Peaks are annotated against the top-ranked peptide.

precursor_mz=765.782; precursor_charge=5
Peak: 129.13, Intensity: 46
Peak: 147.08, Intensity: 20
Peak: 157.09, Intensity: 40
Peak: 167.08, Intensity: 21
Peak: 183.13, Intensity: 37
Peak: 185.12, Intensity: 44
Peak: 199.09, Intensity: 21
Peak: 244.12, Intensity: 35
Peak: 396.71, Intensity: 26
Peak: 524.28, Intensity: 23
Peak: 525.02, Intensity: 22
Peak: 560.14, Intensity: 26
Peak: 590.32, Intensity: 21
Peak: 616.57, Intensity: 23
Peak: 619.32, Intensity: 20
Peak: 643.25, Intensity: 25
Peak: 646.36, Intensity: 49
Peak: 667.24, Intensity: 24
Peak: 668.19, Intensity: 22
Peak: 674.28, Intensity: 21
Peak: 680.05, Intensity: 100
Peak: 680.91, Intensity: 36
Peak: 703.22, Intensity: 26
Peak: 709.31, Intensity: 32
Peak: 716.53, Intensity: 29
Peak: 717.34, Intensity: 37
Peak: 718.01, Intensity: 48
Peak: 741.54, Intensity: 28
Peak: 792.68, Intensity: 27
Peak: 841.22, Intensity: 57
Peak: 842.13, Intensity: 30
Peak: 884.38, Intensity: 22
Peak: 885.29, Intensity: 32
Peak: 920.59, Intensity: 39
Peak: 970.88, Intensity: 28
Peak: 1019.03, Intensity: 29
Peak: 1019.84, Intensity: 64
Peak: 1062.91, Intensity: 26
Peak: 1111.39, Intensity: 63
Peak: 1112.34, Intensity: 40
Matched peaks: nothing assigned
Proposed peptide: no peptide assigned
Precursor neutral mass: 3823.874 Da

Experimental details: Sample: Mus musculus. The data come from Orbitrap Fusion Lumos. Expect fragment mass errors of up to 0.5 m/z.